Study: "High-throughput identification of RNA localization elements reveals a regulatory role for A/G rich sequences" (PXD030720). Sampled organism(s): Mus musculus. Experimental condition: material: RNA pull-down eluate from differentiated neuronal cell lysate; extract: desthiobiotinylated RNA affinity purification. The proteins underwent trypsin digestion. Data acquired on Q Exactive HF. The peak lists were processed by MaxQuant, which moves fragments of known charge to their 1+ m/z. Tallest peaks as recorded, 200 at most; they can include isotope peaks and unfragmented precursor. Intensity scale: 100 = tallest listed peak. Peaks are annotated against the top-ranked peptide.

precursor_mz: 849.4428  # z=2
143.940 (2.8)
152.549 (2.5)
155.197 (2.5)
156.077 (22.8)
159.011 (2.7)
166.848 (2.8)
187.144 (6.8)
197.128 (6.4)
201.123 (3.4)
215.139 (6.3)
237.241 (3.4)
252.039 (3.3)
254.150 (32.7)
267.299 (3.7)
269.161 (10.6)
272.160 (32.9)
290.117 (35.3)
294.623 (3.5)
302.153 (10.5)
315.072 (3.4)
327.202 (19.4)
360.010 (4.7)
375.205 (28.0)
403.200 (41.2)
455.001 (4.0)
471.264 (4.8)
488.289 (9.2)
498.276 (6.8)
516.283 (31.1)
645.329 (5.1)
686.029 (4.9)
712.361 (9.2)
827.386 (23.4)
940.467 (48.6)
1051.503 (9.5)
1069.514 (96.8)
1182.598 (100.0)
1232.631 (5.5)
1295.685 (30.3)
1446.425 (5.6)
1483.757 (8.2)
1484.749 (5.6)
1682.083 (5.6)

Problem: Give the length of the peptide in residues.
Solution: It contains 15 residues.

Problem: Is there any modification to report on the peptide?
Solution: Nope.

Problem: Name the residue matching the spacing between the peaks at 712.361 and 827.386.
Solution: Peak-to-peak difference 115.025; matches aspartate (D), residue mass 115.027.

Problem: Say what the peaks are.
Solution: 1182.60 y10; 1069.51 y9; 940.47 y8; 403.20 b4; 290.12 TGM internal; 272.16 b3; 254.15 b3-H2O; 516.28 b5; 1295.69 y11; 375.21 a4; 827.39 y7; 156.08 y1; 269.16 y2; 302.15 GML internal; 1051.50 y9-H2O; 712.36 y6; 488.29 a5; 187.14 a2; 498.28 b5-H2O; 197.13 b2-H2O; 215.14 b2

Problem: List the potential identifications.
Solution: {"ITGMLLEIDNSELLH": "high, 99%"}